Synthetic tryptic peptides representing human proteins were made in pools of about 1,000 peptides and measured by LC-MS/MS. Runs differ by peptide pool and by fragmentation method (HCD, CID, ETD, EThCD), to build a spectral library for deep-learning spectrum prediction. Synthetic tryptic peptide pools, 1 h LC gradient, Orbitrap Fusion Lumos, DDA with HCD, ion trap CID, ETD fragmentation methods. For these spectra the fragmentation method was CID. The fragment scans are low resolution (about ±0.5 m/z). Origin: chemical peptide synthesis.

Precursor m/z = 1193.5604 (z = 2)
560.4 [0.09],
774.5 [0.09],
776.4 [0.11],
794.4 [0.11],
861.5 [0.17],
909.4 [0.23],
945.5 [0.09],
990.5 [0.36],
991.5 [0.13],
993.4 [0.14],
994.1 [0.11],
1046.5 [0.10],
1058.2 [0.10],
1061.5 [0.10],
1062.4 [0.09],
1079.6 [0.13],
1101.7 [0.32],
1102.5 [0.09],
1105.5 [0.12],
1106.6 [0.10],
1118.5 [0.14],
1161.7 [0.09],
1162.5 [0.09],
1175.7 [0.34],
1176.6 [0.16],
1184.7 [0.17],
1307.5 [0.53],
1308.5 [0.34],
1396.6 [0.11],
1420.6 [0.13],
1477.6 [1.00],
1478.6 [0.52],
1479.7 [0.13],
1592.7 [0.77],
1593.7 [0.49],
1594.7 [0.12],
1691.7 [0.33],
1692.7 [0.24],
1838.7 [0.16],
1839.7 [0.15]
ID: LASEFFVDGLDSDESTLEHFK 99%
Modified residues: none
Molecular formula: C107H156N24O38
Cleavages seen: 14 of 20
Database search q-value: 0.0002
Precursor neutral mass: 2385.106 Da
Annotated peaks:
560.4	y4
774.5	y6
776.4	b7-H2O
794.4	b7
861.5	y7
909.4	b8
990.5	y8
991.5	y8 13C
993.4	y17 2+
1058.2	y18 2+
1061.5	b10-H2O
1079.6	b10
1101.7	y19 2+
1105.5	y9
1106.6	y9 13C
1184.7	precursor-H2O 2+
1307.5	y11
1308.5	y11 13C
1396.6	b13
1420.6	y12
1477.6	y13
1478.6	y13 13C
1592.7	y14
1593.7	y14 13C
1691.7	y15
1692.7	y15 13C
1838.7	y16
1839.7	y16 13C